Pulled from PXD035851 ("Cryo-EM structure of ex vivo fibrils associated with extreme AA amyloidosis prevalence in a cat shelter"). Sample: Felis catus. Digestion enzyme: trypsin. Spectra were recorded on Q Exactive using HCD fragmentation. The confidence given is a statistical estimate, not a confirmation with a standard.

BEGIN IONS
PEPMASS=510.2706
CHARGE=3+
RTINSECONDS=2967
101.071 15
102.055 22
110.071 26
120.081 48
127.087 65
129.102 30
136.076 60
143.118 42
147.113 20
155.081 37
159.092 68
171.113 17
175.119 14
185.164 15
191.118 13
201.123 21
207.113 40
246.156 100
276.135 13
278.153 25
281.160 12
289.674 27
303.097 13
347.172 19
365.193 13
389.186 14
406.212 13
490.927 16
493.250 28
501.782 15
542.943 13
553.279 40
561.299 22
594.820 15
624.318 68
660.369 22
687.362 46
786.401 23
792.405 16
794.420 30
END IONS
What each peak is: 147.11 -> y1, 278.15 -> y2, 406.21 -> y3, 553.28 -> y4, 624.32 -> y5, 794.42 -> y7, 365.19 -> b3, 493.25 -> b4, 792.41 -> b7, 129.10 -> y1-H2O, 389.19 -> y3-NH3, 347.17 -> int. AFQ, 101.07 -> imm. Q, 102.06 -> imm. E, 110.07 -> imm. H, 120.08 -> imm. F
Call: LNHQLEGLAFQMK (confidence 99%)
Theoretical neutral mass: 1527.7868 Da | Bonds covered: 9 of 12 | Order not shown by the fragments: L1-H3, L5-E6